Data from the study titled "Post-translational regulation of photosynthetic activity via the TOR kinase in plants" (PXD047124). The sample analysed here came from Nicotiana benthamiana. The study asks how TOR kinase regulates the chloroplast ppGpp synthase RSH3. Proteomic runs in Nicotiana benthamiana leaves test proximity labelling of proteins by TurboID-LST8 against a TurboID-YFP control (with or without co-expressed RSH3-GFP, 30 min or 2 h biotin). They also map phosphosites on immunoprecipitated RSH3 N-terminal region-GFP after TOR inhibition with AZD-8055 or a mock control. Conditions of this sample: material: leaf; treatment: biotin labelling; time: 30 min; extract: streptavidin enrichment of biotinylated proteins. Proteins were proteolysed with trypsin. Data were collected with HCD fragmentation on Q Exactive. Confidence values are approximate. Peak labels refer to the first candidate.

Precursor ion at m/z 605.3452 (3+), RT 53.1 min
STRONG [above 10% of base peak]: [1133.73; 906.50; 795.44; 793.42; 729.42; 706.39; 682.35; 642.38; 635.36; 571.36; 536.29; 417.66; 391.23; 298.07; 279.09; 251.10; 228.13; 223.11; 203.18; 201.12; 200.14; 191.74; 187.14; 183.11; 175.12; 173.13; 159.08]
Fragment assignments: 175.12: y1, 536.29: y4, 635.36: y5, 706.39: y6, 793.42: y7, 906.50: y8, 228.13: b2, 682.35: b7, 795.44: b8, 571.36: y5-CH4SO, 729.42: y7-CH4SO, 200.14: a2, 159.08: internal SA, 173.13: internal LS-CO, 183.11: internal LS-H2O, 201.12: internal LS
Plausible peptides:
* NLANPTALLLSAVTM[Oxidation]LR, confident
Matched intensity: 74%
Measured neutral mass: 1813.014 Da
Residues whose order the peaks leave open: N1-L2, A3-A7, T14-L16